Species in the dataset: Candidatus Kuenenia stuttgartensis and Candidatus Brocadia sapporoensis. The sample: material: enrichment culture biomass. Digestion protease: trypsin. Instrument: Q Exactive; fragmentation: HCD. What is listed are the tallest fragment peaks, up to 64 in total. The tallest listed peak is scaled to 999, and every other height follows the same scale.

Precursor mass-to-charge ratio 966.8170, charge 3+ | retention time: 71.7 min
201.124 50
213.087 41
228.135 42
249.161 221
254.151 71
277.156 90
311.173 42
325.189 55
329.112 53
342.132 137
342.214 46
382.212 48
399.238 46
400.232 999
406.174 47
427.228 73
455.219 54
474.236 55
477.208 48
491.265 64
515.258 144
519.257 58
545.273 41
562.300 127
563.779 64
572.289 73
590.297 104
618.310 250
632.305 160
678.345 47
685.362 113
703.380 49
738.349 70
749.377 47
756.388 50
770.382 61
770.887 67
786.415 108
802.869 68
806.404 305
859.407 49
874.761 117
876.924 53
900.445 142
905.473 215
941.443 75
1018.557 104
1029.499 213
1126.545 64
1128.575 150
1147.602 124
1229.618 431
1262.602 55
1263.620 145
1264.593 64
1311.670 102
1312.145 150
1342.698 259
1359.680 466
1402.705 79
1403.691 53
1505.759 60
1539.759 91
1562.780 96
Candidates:
  YLPPFRHEGFTGHPDEIVGATSSLDR (high, 90%)
Elemental formula: C130H192N36O40; Precursor error: +6.7 ppm; Intensity explained: 30%; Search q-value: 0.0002; Residues whose order the peaks leave open: Y1-L2, P3-G12, P14-D15, T21-R26
Annotation: 228.135: int. VGA, 249.161: a2, 277.156: b2, 342.132: int. PDE, 455.219: int. PDEI, 678.345: y6, 749.377: y7, 770.382: b13²⁺, 770.887: b13²⁺+i, 806.404: y8, 874.761: y24³⁺, 905.473: y9, 1018.557: y10, 1147.602: y11, 1359.680: y13, 1402.705: b12, 1539.759: b13
Likely co-fragmented peptide: ALGGAGYITVENTAVDPAGR/2 at m/z 966.50, with 400.232: y4, 515.258: y5, 590.297: b7, 685.362: y7, 703.380: b8, 786.415: y8, 1029.499: y10, 1128.575: y11, 1229.618: y12, 1342.698: y13, 1505.759: y14, 1562.780: y15